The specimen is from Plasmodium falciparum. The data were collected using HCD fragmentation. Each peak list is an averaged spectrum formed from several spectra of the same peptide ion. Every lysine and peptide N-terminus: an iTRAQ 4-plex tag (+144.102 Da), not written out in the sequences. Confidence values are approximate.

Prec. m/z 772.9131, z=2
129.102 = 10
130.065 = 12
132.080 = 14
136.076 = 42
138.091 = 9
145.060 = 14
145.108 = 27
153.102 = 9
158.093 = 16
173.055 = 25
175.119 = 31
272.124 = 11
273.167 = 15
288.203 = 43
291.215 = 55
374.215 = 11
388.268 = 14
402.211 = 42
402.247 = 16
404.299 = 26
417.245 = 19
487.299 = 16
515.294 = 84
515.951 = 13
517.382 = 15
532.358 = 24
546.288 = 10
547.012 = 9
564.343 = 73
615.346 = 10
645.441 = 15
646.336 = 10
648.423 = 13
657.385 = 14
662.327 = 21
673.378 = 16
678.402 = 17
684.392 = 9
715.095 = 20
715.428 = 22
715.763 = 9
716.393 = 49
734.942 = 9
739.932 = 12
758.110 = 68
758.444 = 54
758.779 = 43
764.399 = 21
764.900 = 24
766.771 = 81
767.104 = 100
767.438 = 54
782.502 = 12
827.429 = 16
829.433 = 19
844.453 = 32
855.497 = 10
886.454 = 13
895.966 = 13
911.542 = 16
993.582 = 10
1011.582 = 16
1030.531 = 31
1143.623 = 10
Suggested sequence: QELWQGLEELR (prob. 99%)
Molecular formula: C66[13C]3H109N18[15N]O21
Calculated mass: 1543.8116 Da
Share of listed intensity explained: 33%
Order taken from the database: none
Fragment ions:
145.108: cleaved tag
158.093: y1-NH3
175.119: y1
273.167: b1
288.203: y2
374.215: a2
402.211: b2
417.245: y3
487.299: a3
515.294: b3
546.288: y4
716.393: y6
764.399: p-NH3++
764.900: p-NH3++ iso1
827.429: y7-NH3
829.433: b5
844.453: y7
886.454: b6
1030.531: y8
1143.623: y9